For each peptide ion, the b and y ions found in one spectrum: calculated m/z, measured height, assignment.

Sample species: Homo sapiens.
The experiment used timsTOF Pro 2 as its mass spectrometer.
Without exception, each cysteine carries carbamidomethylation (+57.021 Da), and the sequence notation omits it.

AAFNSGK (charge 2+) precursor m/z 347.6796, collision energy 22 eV
204.134	286	y(2)
291.166	99	y(3)
405.209	415	y(4)
552.278	999	y(5)
623.315	701	y(6)

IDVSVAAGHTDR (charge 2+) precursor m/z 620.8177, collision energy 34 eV
229.118	116	b(2)
328.187	163	b(3)
391.194	135	y(3)
415.219	355	b(4)
514.287	192	b(5)
528.253	251	y(4)
585.274	371	y(5)
585.324	254	b(6)
656.311	553	y(6)
727.348	999	y(7)
826.417	719	y(8)
850.442	69	b(9)
913.449	622	y(9)
951.489	63	b(10)
1012.517	151	y(10)
1127.544	126	y(11)

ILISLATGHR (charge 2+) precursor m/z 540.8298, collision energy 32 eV
227.175	85	b(2)
312.178	56	y(2)
340.259	38	b(3)
369.199	32	y(3)
427.292	57	b(4)
470.247	182	y(4)
540.376	24	b(5)
541.284	285	y(5)
611.413	45	b(6)
654.368	258	y(6)
741.400	999	y(7)
854.484	618	y(8)
906.541	27	b(9)
967.568	52	y(9)

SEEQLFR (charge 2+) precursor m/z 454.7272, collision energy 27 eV
217.082	313	b(2)
322.187	280	y(2)
435.271	364	y(3)
474.183	176	b(4)
563.330	456	y(4)
692.373	999	y(5)
734.336	280	b(6)
821.415	226	y(6)

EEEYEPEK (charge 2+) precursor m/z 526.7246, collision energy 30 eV
276.155	139	y(2)
373.208	999	y(3)
388.135	114	b(3)
502.251	404	y(4)
551.198	141	b(4)
665.314	366	y(5)
680.241	66	b(5)
794.357	666	y(6)
923.399	174	y(7)

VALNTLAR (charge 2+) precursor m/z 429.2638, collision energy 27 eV
246.156	43	y(2)
284.197	21	b(3)
359.240	86	y(3)
398.240	36	b(4)
460.288	368	y(4)
499.287	31	b(5)
574.331	745	y(5)
612.372	29	b(6)
687.415	999	y(6)
758.452	724	y(7)